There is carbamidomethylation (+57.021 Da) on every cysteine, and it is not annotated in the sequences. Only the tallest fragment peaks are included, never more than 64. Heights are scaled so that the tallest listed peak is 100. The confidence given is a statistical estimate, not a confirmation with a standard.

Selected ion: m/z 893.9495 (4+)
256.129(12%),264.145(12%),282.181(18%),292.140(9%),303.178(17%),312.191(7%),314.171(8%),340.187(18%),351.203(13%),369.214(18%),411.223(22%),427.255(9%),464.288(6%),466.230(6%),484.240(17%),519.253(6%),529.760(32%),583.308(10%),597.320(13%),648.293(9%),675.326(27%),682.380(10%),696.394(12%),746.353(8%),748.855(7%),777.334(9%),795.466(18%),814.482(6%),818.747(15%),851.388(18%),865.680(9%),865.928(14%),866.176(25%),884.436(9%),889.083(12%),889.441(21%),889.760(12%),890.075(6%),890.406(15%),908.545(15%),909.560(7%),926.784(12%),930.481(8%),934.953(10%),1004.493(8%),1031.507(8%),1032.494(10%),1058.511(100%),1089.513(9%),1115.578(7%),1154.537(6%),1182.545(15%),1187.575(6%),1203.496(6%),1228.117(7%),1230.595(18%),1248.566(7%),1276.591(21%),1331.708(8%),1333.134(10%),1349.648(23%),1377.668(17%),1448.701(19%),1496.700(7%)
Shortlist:
- LPASLDVVLLGMGEDGHTASLFPGHPALEESEQR (prob. 99%)
Bond coverage: 19 of 33 | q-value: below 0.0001 | Order not shown by the fragments: P2-A3, L5-D6, G11-M12, G13-E14, D15-H17, A19-L21, P23-H25, P26-L28, S31-E32, Q33-R34
Fragment annotation:
- y2, 303.178
- y4, 519.253
- y5, 648.293
- y6, 777.334
- y9, 1058.511
- y9(2+), 529.760
- y12, 1349.648
- y12(2+), 675.326
- y13, 1496.700
- y13(2+), 748.855
- y16(2+), 884.436
- y17(2+), 934.953
- y20(2+), 1089.513
- y22(2+), 1182.545
- y24(2+), 1276.591
- y24(3+), 851.388
- y25(2+), 1333.134
- y25(3+), 889.083
- y26(3+), 926.784
- y33(4+), 865.680
- b3, 282.181
- b4, 369.214
- b6, 597.320
- b7, 696.394
- b8, 795.466
- b9, 908.545
- b4-H2O, 351.203
- b5-H2O, 464.288
- parent-H2O(4+), 889.441
- PAS internal, 256.129
- PGH internal, 292.140
- DVV internal, 314.171
- PALE internal, 411.223
- LDVV internal, 427.255
- PASLD internal, 484.240
- PASLDV internal, 583.308
- y33(4+) iso1, 865.928
- y33(4+) iso2, 866.176

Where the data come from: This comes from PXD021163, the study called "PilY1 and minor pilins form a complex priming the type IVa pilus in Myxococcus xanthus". The sample material stems from Myxococcus xanthus DK 1622. The digesting enzyme was trypsin. Measured on Q Exactive.